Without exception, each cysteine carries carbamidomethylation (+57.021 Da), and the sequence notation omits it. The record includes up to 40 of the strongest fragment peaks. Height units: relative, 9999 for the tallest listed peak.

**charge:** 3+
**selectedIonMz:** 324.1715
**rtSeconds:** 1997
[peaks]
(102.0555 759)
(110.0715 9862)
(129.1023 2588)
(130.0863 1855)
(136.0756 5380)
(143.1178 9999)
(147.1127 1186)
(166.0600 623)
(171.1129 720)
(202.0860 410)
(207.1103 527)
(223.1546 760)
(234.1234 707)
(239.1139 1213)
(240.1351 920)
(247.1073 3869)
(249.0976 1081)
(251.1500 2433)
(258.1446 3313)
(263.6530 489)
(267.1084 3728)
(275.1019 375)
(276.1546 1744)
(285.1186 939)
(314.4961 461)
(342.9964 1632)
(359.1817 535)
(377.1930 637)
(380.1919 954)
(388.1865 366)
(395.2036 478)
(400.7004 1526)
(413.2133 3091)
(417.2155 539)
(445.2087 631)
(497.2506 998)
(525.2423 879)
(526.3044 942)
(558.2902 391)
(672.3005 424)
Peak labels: {"y1+": 147.11, "y2+": 276.15, "y3+": 413.21, "y3++": 207.11, "y4+": 526.30, "y4++": 263.65, "y6++": 400.70, "b2+": 171.11, "b4+": 445.21, "b5+": 558.29, "y1-H2O+": 129.10, "y1-NH3+": 130.09, "y2-H2O+": 258.14, "y3-H2O+": 395.20, "a2+": 143.12, "a4+": 417.22, "LH-CO internal": 223.15, "HE-CO internal": 239.11, "E[Dehydrated]Y-CO internal": 247.11, "HE-H2O internal": 249.10, "LH internal": 251.15, "HE internal": 267.11, "E[Dehydrated]Y internal": 275.10, "LHE internal": 380.19, "LE[Dehydrated]Y internal": 388.19, "E[Dehydrated]YLH internal": 525.24, "imm E": 102.06, "imm H": 110.07, "imm Y": 136.08}
Proposed peptides:
1) GLE[Dehydrated]YLHEK (0.90)
Modifications: dehydration on E3
Error: +0.7 ppm
Share of listed intensity explained: 88%
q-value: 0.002

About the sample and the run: This sample is of Arabidopsis thaliana origin. Conditions of this sample: material: immunoprecipitated protein; extract: immunoprecipitation, tryptic digest. The peptides come from proteins digested with trypsin. Fragment spectra were generated by HCD and measured on Q Exactive HF.